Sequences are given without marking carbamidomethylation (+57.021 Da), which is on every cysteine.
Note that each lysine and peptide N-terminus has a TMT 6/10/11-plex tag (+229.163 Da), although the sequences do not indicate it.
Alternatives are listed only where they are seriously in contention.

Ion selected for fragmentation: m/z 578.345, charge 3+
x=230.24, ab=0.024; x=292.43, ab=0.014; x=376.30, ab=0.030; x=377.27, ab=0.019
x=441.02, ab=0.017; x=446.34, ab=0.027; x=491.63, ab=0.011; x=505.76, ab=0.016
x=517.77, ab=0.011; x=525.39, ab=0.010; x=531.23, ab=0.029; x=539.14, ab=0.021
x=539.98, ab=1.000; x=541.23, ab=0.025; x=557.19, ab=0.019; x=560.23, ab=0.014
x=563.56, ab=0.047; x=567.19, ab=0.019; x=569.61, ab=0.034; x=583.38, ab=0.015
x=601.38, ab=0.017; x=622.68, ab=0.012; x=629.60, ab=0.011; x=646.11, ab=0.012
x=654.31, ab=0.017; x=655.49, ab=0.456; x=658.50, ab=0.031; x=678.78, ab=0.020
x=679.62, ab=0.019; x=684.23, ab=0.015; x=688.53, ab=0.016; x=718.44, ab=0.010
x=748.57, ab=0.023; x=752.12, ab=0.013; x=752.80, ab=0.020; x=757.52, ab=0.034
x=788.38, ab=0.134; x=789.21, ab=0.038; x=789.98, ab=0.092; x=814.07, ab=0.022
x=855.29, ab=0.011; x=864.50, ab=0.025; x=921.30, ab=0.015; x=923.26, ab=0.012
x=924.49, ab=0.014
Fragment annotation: y1 (376.30), y5²⁺ (539.98), b3 (655.49)
Peptide: FYDPTFKK
Probability: 95%
Other contenders: n/a
Formula: C76[13C]12H132N13[15N]3O19 | Calculated monoisotopic mass: 1732.0168 Da | From protein: N-acetylated-alpha-linked acidic dipeptidase 2 (NAALAD2, Q9Y3Q0) | Residues: 555-562 | Organism: Homo sapiens | Residues the ladder does not order: F1-D3, P4-K7

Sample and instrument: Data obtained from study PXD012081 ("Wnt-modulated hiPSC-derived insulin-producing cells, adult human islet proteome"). The sample material stems from Homo sapiens. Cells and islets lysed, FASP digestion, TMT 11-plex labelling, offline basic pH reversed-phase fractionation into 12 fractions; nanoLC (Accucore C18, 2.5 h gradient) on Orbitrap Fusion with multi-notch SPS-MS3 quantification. Conditions of this sample: run type: fraction series; material: hiPSC-derived pancreatic endocrine cells and adult pancreatic islets (mixed in TMT pool); extract: basic pH reversed-phase peptide fraction. Digestion: trypsin. Instrument = Orbitrap Fusion; fragmentation = CID. Low-resolution MS/MS; allow 0.5 m/z on fragment masses.